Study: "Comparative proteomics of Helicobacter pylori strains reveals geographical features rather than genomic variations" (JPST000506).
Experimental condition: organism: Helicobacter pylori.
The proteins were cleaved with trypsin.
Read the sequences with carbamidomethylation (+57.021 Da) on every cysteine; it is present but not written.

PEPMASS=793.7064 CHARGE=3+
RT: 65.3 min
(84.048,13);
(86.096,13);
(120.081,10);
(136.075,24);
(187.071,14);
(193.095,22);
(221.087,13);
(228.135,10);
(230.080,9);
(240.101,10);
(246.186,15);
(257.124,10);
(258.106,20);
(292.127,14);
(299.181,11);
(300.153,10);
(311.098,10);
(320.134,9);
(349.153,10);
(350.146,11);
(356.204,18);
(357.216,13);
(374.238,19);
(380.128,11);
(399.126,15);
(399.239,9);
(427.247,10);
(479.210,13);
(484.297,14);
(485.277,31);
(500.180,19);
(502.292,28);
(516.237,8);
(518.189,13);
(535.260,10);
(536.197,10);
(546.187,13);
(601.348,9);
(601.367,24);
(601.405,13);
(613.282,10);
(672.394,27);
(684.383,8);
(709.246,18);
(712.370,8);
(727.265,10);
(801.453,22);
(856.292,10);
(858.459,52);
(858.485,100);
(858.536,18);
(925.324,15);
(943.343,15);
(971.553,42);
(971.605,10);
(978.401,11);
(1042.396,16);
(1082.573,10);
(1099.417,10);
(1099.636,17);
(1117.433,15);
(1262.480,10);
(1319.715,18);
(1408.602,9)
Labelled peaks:
imm(L/I): 86.096
imm(F): 120.081
imm(Y): 136.075
int(GE): 187.071
int(VQ): 228.135
int(QQ): 257.124
int(GEA): 258.106
int(YQ): 292.127
int(IGE): 300.153
int(GYQ): 349.153
y3-NH3: 357.216
y3: 374.238
y4-NH3: 485.277
y4: 502.292
b5-H2O: 546.187
y5: 601.367
y6: 672.394
b6-H2O: 709.246
b6: 727.265
y7: 801.453
b7-H2O: 856.292
y8: 858.459
y9: 971.553
b9-H2O: 1042.396
y10-NH3: 1082.573
b10-H2O: 1099.417
b10: 1117.433
b11-H2O: 1262.480
y12: 1319.715
Top candidate: EDDGFYM(ox)SVGYQIGEAVQQVK (confidence 0.99)
Modified residues: oxidation on M7; Chemical formula: C104H155N25O37S; Matched intensity: 50%; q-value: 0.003; Termini: one end was not made by the enzyme; Order taken from the database: E1-Y6, M7-V9, Y11-Q12, Q19-K21